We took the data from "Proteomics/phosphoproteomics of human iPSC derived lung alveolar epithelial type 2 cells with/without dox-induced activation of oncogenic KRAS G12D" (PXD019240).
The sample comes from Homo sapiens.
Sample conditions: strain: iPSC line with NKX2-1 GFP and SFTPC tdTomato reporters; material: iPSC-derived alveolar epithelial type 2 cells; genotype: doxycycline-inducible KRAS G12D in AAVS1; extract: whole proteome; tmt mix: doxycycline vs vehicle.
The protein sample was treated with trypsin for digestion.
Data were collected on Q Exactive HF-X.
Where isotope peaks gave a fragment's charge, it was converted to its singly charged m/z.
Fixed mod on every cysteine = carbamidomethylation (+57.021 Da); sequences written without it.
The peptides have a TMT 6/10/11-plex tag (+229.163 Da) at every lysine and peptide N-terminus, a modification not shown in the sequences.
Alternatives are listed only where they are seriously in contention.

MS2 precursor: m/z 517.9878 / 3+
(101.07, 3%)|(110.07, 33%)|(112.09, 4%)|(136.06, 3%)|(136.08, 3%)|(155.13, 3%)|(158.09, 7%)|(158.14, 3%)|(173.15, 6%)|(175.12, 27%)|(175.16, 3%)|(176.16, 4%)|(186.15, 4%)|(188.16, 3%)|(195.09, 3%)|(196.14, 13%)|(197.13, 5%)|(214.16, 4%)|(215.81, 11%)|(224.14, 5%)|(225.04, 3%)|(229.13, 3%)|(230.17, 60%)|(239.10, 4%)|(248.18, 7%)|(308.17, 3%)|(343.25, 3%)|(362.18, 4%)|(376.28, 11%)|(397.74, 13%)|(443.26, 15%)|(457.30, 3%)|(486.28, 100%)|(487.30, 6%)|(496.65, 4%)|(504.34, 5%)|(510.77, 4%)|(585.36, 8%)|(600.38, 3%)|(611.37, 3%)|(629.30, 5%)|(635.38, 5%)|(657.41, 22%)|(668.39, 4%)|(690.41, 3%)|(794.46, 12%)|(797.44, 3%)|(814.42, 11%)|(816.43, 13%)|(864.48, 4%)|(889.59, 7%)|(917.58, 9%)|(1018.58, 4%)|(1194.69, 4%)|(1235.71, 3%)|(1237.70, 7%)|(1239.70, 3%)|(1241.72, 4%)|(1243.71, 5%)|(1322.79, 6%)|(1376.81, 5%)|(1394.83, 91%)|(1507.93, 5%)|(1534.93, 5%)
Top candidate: TKTQMQK, probability 90%
PTMs: only the fixed ones
Theoretical neutral mass: 1550.9423 Da
Residues whose order the peaks leave open: T3-Q4
Explained peaks: 101.07: imm. Q, 230.17: intact tag, 376.28: y1, 504.34: y2, 611.37: y6++, 635.38: y3, 864.48: y5, 889.59: a4, 917.58: b4